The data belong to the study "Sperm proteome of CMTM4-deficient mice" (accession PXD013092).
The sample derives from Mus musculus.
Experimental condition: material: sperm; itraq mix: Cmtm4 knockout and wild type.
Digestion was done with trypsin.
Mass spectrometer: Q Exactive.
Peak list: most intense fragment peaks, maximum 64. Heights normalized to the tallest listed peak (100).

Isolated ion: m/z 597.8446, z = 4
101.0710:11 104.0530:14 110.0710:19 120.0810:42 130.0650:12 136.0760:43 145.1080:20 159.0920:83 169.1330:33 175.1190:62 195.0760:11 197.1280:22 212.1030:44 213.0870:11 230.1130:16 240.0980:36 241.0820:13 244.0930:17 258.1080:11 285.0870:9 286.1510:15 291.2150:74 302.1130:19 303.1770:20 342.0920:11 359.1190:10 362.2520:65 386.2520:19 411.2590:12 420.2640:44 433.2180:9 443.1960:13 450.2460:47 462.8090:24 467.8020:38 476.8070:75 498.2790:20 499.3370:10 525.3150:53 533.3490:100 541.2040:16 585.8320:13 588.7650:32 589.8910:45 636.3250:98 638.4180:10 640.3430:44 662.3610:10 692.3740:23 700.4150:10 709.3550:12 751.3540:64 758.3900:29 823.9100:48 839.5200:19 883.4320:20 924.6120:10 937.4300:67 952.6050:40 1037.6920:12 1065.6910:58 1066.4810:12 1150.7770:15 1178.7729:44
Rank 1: (itraq4)-RPILQSLLLPVMDQDYAK(itraq4) (0.99)
Formula: C103[13C]6H182N26[15N]2O29S; Calculated mass: 2387.3490 Da; Precursor error: +0.1 ppm; Explained intensity: 49%; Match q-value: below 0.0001; Observed mass: 2387.349 Da; Order taken from the database: R1-S6, V11-M12, D13-Q14
Assigned peaks: Q immonium (101.0710), M immonium (104.0530), Y immonium (136.0760), whole tag (145.1080), internal PV-CO (169.1330), internal PV (197.1280), internal DQ (244.0930), y1 (291.2150), internal DQD (359.1190), y2 (362.2520), b6-H2O++ (411.2590), b6++ (420.2640), internal PVMD (443.1960), b7-H2O++ (467.8020), b7++ (476.8070), y3 (525.3150), b8++ (533.3490), b9++ (589.8910), b10++ (638.4180), y4 (640.3430), b6 (839.5200), y6 (883.4320), a7 (924.6120), b7 (952.6050), a8 (1037.6920), b8 (1065.6910), a9 (1150.7770), b9 (1178.7729)